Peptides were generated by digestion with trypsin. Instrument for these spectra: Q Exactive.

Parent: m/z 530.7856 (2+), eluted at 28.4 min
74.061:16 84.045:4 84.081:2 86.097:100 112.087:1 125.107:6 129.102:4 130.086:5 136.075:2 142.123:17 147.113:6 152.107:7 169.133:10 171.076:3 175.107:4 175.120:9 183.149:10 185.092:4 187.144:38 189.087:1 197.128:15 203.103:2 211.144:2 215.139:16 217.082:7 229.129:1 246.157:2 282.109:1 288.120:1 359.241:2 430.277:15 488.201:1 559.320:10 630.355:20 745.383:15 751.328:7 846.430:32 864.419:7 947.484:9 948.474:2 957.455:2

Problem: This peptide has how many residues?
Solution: Its length is 10 residues.

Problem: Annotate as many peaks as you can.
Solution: {"175.120": "y1+ +R", "246.157": "y2+ +A", "359.241": "y3+ +L", "430.277": "y4+ +A", "559.320": "y5+ +E", "630.355": "y6+ +A", "745.383": "y7+ +D", "846.430": "y8+ +T", "947.484": "y9+ +T", "215.139": "b2+ +LT", "229.129": "y2-NH3+", "197.128": "b2-H2O+", "187.144": "a2+", "175.107": "int. TT-CO", "185.092": "int. TT-H2O", "189.087": "int. TD-CO", "203.103": "int. TT", "217.082": "int. TD", "288.120": "int. TDA", "74.061": "Imm-T", "84.045": "Imm-E-H2O", "86.097": "Imm-L/I", "112.087": "Imm-R-NH3"}

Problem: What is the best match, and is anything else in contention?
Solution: LTTDAEALAR (confidence 99%)

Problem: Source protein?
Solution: HTH-type transcriptional regulator YhaJ (yhaJ, P67661), residues 84 to 93.

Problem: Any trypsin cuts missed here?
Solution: Missed cleavages: none.

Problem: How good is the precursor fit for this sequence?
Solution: The error is +0.6 ppm, given a calculated m/z of 530.7853.

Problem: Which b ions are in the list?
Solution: b2.